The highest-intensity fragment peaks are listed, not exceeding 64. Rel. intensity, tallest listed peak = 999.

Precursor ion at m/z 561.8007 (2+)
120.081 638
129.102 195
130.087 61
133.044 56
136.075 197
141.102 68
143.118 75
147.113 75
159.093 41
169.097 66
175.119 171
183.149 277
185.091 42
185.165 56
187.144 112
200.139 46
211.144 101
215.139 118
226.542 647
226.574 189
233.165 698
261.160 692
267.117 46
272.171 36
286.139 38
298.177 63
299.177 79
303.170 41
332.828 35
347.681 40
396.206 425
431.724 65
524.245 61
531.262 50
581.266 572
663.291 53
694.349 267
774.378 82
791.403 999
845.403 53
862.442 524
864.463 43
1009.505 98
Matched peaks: y1 = 175.119; y4 = 524.245; y5 = 581.266; y6 = 694.349; y6^2 = 347.681; y7 = 791.403; y7^2 = 396.206; y8 = 862.442; y8^2 = 431.724; y9 = 1009.505; b2 = 261.160; y7-NH3 = 774.378; a2 = 233.165; AP-CO internal = 141.102; AP internal = 169.097; PL-CO internal = 183.149; PL internal = 211.144; immonium F = 120.081; immonium Y = 136.075
Candidate peptides:
#1 LFAPLGGYER (very high)
Modifications: none
Molecular formula: C53H79N13O14
Calculated mass: 1121.5869 Da
Share of listed intensity explained: 73%
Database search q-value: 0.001
Observed mass: 1121.587 Da
Termini: one end was not made by the enzyme

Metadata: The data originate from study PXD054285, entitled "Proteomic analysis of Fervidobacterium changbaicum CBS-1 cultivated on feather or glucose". Origin (species): Fervidobacterium changbaicum. Recorded for this sample: strain: CBS-1; genome: CP026721. The enzyme used for digestion was trypsin. MS/MS acquired on Orbitrap Exploris 480.